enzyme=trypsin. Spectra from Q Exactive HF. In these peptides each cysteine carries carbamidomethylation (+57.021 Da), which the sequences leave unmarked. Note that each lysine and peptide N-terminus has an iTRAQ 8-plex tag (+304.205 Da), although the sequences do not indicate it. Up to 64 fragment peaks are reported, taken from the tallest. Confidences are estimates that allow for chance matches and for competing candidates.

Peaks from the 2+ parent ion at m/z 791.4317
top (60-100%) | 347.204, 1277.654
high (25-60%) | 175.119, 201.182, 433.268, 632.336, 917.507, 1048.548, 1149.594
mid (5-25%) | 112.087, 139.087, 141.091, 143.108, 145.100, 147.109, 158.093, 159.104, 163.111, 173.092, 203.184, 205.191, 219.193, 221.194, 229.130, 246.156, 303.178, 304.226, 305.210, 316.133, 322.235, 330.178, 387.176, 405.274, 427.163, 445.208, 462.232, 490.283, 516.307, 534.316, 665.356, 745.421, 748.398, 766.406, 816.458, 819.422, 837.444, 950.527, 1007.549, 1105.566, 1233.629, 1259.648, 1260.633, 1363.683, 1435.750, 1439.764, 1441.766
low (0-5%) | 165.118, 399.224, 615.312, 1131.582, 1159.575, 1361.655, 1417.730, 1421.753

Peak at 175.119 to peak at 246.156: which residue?
Measured gap 71.037 versus residue mass 71.037: a match to alanine (A).

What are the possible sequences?
QTMTALGIDTAR
Estimated probability: 0.99

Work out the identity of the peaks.
112.087,immonium R-NH3
158.093,y(1)-NH3+
173.092,int TA
175.119,y(1)+
229.130,y(2)-NH3+
246.156,y(2)+
330.178,y(3)-NH3+
347.204,y(3)+
399.224,int LGID
405.274,a(1)+
433.268,b(1)+
445.208,y(4)-NH3+
462.232,y(4)+
516.307,b(2)-H2O+
534.316,b(2)+
615.312,y(6)-NH3+
632.336,y(6)+
665.356,b(3)+
745.421,y(7)+
748.398,b(4)-H2O+
766.406,b(4)+
816.458,y(8)+
837.444,b(5)+
917.507,y(9)+
950.527,b(6)+
1007.549,b(7)+
1048.548,y(10)+
1131.582,y(11)-H2O+
1149.594,y(11)+

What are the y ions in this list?
y1, y2, y3, y4, y6, y7, y8, y9, y10 and y11.

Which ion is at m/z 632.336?
m/z 632.336 is y(6)+: the last 6 residues (GIDTAR), charge 1+.

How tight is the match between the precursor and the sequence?
The m/z calculates to 791.4322, so the error is -0.7 ppm.

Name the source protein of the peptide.
Integrin alpha-1 (ITGA1, A0A452FI09), residues 247 to 258; number of other genes with the same peptide: 7.